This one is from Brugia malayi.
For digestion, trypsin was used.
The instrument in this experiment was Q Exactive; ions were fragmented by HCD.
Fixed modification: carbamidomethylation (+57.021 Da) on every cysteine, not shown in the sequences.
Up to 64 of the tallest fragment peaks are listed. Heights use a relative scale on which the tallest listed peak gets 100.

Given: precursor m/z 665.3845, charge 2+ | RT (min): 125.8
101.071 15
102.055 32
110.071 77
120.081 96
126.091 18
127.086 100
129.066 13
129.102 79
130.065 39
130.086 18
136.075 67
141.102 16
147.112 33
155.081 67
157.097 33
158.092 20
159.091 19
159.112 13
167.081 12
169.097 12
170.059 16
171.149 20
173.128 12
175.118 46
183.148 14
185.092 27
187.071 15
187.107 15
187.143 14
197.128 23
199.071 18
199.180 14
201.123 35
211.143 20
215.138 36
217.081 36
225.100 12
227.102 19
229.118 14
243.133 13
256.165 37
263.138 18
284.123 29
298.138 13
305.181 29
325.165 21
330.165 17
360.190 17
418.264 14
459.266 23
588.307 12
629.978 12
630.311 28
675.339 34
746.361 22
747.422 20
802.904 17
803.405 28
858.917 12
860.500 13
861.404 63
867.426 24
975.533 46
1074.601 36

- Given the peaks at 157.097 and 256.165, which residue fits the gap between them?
  Gap of 99.068 observed, consistent with residue mass 99.068 for valine (V).

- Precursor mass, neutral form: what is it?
  Take the m/z, subtract 1.00728, multiply what remains by 2, and you get 1328.754 Da.

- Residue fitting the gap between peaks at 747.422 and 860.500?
  The difference is 113.078, which corresponds to leucine or isoleucine (L/I), residue mass 113.084.

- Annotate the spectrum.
  y(1) +K 147.112, y(3) +SA 305.181, y(4) +I 418.264, y(7) +SEL 747.422, y(8) +I 860.500, y(9) +D 975.533, y(10) +V 1074.601, b(2) +GV 157.097, b(3) +V 256.165, y(1)-NH3 130.086, y(2)-NH3 201.123, a(2) 129.102, internal-ISE 330.165, immonium E 102.055

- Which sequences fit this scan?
  GVVVDISELISAK [secure]

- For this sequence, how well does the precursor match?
  Calculated m/z: 665.3848; error: -0.5 ppm.